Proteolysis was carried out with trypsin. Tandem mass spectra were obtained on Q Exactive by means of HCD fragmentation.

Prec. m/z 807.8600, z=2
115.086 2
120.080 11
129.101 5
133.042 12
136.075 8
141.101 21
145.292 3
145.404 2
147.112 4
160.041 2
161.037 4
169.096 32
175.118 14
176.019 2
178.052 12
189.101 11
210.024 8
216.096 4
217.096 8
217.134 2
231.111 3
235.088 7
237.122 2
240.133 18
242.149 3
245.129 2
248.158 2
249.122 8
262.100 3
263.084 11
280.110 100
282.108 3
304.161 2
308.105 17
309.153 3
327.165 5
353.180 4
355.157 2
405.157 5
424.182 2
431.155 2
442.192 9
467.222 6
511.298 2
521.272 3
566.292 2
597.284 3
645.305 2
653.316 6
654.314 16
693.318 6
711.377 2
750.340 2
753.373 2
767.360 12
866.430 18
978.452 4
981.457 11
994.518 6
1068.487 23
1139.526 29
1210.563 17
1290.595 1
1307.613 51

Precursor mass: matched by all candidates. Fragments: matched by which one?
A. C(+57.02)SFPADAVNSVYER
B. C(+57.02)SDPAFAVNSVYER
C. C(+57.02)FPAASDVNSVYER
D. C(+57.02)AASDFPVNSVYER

C = C(+57.02)FPAASDVNSVYER. Per candidate, the matched b and y ions number 7 for A, 7 for B, 15 for C and 7 for D.

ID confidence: 99%
Fragment annotation:
| m/z | ion |
|---|---|
| 120.08 | immonium F |
| 133.04 | a1 |
| 136.08 | immonium Y |
| 141.10 | internal PA-28 |
| 169.10 | internal PA |
| 175.12 | y1 |
| 217.13 | internal FP-28 |
| 240.13 | internal PAA |
| 245.13 | internal FP |
| 280.11 | a2 |
| 304.16 | y2 |
| 308.11 | b2 |
| 327.17 | internal PAAS |
| 405.16 | b3 |
| 442.19 | internal PAASD |
| 467.22 | y3 |
| 566.29 | y4 |
| 645.31 | y12-18^2 |
| 653.32 | y5 |
| 654.31 | y12^2 |
| 750.34 | y6-17 |
| 767.36 | y6 |
| 866.43 | y7 |
| 981.46 | y8 |
| 1068.49 | y9 |
| 1139.53 | y10 |
| 1210.56 | y11 |
| 1290.60 | y12-17 |
| 1307.61 | y12 |